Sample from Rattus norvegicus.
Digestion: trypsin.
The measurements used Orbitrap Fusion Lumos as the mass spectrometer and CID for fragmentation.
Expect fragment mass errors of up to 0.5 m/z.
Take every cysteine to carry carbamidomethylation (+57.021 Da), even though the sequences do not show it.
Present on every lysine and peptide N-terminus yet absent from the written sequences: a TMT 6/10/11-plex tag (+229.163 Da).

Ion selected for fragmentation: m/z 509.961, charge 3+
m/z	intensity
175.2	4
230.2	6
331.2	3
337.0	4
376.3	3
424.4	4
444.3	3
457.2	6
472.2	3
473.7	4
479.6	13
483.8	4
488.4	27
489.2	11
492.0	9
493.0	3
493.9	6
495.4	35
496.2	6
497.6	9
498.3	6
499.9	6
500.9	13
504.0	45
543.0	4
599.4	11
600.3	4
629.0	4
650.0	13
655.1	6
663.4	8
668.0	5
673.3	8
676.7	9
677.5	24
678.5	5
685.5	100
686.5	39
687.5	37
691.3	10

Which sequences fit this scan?
TLSCFGTKR, good, 95%

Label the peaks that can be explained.
y1 175.2
b1 331.2
b2 444.3
p-H2O³⁺ 504.0
y7²⁺ 543.0
y8²⁺ 599.4
b8²⁺ 677.5
b4 691.3

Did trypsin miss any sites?
1, on the C-terminal side of K8.

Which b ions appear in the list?
b1, b2, b4 and b8.

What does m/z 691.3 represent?
At m/z 691.3 the ion is b4, which denotes the first 4 residues (TLSC), charge 1+.

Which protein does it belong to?
Arginase-1 (Arg1, P07824), residues 300 to 308.